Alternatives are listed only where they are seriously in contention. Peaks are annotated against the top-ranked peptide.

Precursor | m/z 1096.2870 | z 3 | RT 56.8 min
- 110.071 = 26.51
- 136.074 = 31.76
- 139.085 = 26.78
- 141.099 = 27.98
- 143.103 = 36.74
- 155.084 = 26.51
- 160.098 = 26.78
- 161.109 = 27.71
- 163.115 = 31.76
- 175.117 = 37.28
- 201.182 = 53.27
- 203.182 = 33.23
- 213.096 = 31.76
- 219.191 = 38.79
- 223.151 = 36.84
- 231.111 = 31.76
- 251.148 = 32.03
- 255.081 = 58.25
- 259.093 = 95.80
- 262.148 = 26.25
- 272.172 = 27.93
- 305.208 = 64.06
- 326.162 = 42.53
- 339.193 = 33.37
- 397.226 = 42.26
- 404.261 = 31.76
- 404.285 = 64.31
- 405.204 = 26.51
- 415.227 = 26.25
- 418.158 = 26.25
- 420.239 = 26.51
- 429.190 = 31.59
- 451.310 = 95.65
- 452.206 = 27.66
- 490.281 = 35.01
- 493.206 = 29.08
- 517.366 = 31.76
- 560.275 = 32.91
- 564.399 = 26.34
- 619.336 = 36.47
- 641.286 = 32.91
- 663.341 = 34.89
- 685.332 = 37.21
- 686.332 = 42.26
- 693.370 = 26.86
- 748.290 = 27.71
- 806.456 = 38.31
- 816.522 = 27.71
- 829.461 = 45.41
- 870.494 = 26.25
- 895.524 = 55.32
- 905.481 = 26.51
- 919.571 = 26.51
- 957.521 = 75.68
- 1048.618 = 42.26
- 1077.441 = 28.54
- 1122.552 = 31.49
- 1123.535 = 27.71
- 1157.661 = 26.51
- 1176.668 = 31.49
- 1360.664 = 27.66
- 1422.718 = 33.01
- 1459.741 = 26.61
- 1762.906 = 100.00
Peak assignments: 451.310 is y1, 564.399 is y2, 1176.668 is y8, 404.285 is b1, 919.571 is b6, 1048.618 is b7, 1422.718 is b10, 110.071 is immonium H
Hits:
  (+304.21)-VTGMLLEMDQPEVLHLIESPDALK(+304.21) (likely, 65%)
Observed mass: 3285.839 Da

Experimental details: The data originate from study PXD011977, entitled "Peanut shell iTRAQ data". The sample was taken from Arachis hypogaea. Sample conditions: run type: fraction series; material: shell; extract: high-pH reversed-phase peptide fraction; itraq channels: mixed treatment conditions. Digestion enzyme: trypsin. The instrument used was TripleTOF 5600.